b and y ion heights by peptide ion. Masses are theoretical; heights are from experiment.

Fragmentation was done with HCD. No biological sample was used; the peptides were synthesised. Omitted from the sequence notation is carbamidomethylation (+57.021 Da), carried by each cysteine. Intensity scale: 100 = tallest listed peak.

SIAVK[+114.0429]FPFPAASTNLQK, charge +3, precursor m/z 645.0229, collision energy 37
147.113(11) [y1]
201.123(84) [b2]
272.160(51) [b3]
275.171(14) [y2]
371.229(9) [b4]
388.255(11) [y3]
465.256(20) [y9^2]
502.298(14) [y4]
603.346(17) [y5]
613.367(2) [b5]
660.851(4) [y12^2]
690.378(32) [y6]
760.435(7) [b6]
761.415(54) [y7]
832.452(42) [y8]
857.488(3) [b7]
929.505(100) [y9]
1004.556(3) [b8]
1076.573(9) [y10]
1173.626(46) [y11]
1320.695(12) [y12]

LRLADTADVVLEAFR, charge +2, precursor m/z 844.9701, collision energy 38
175.119(100) [y1]
270.192(18) [b2]
393.224(47) [y3]
522.267(14) [y4]
569.341(94) [b5]
833.488(75) [y7]
856.452(78) [b8]
948.515(19) [y8]
955.521(47) [b9]
1019.552(27) [y9]
1054.589(39) [b10]
1120.600(73) [y10]
1167.673(14) [b11]
1235.627(34) [y11]
1296.716(16) [b12]
1306.664(29) [y12]
1419.748(25) [y13]

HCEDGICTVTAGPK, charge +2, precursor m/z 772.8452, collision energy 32
147.113(14) [y1]
244.166(39) [y2]
298.097(100) [b2]
301.187(55) [y3]
372.224(35) [y4]
427.139(15) [b3]
473.272(43) [y5]
542.166(25) [b4]
572.340(11) [y6]
599.188(11) [b5]
673.388(19) [y7]
712.272(23) [b6]
833.419(49) [y8]
872.303(11) [b7]
1003.524(37) [y10]
1072.419(11) [b9]
1118.551(36) [y11]
1173.466(15) [b10]
1247.594(73) [y12]
1301.525(13) [b12]
1407.624(66) [y13]

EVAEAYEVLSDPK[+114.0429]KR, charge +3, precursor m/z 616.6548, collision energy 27
175.119(2) [y1]
229.118(11) [b2]
300.155(2) [b3]
321.706(3) [y4^2]
379.219(1) [y5^2]
422.735(3) [y6^2]
429.198(1) [b4]
479.277(8) [y7^2]
528.812(14) [y8^2]
593.333(25) [y9^2]
642.405(17) [y4]
663.298(2) [b6]
674.865(61) [y10^2]
710.383(97) [y11^2]
757.432(4) [y5]
774.904(45) [y12^2]
810.423(100) [y13^2]
844.464(13) [y6]
859.957(2) [y14^2]
957.548(11) [y7]
1056.616(5) [y8]
1185.659(3) [y9]

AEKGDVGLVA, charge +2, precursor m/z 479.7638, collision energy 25
189.123(25) [y2]
201.087(1) [b2]
385.706(12) [b8^2]
386.203(4) [b4]
435.240(5) [b9^2]
501.230(1) [b5]
600.299(3) [b6]
657.320(16) [b7]
758.441(2) [y8]
770.404(100) [b8]
869.473(4) [b9]

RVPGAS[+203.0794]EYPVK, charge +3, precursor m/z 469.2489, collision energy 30
147.113(76) [y1]
246.181(10) [y2]
256.177(18) [b2]
343.234(100) [y3]
410.251(11) [b4]
481.288(12) [b5]
506.297(46) [y4]
635.340(2) [y5]

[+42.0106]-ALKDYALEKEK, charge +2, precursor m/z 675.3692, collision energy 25
147.113(21) [y1]
227.139(9) [b2]
276.155(33) [y2]
355.234(6) [b3]
404.250(36) [y3]
470.261(54) [b4]
498.256(2) [y8^2]
533.293(21) [y4]
562.303(69) [y9^2]
602.316(42) [b10^2]
618.845(59) [y10^2]
633.324(13) [b5]
646.377(18) [y5]
704.361(13) [b6]
717.414(27) [y6]
817.445(8) [b7]
880.477(47) [y7]
946.488(12) [b8]
995.504(100) [y8]
1074.583(13) [b9]
1123.599(24) [y9]
1203.626(10) [b10]

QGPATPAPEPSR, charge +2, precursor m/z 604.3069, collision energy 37
175.119(5) [y1]
186.087(3) [b2]
283.140(4) [b3]
359.204(20) [y3]
377.198(2) [y7^2]
427.722(1) [y8^2]
488.246(1) [y4]
585.299(23) [y5]
656.336(8) [y6]
753.389(100) [y7]
854.437(10) [y8]
925.474(5) [y9]
1022.527(11) [y10]
1079.548(2) [y11]

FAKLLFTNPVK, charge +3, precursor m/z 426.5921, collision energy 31
147.113(47) [y1]
172.121(8) [y3^2]
219.113(13) [b2]
246.181(14) [y2]
279.666(3) [y5^2]
287.192(1) [b5^2]
343.234(100) [y3]
347.208(10) [b3]
353.200(4) [y6^2]
411.250(2) [b7^2]
457.277(35) [y4]
460.292(41) [b4]
530.332(10) [y9^2]
558.325(66) [y5]
565.850(7) [y10^2]
573.376(36) [b5]
705.393(38) [y6]
720.444(14) [b6]
818.477(14) [y7]
821.492(4) [b7]
931.561(15) [y8]
935.535(3) [b8]

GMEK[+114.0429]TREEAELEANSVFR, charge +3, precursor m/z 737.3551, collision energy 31
175.119(13) [y1]
189.069(24) [b2]
318.112(6) [b3]
322.187(12) [y2]
409.203(2) [b6^2]
421.256(8) [y3]
468.251(3) [y8^2]
508.288(21) [y4]
538.245(8) [b8^2]
573.764(13) [b9^2]
622.331(52) [y5]
638.285(35) [b10^2]
661.297(3) [b5]
693.368(100) [y6]
694.827(13) [b11^2]
759.349(9) [b12^2]
775.384(13) [y13^2]
817.398(12) [b6]
822.410(98) [y7]
825.908(49) [y14^2]
935.495(45) [y8]
946.441(4) [b7]
946.977(40) [y15^2]
1011.498(66) [y16^2]
1064.537(18) [y9]
1075.484(9) [b8]
1135.574(9) [y10]
1146.521(11) [b9]
1264.617(4) [y11]
1275.563(21) [b10]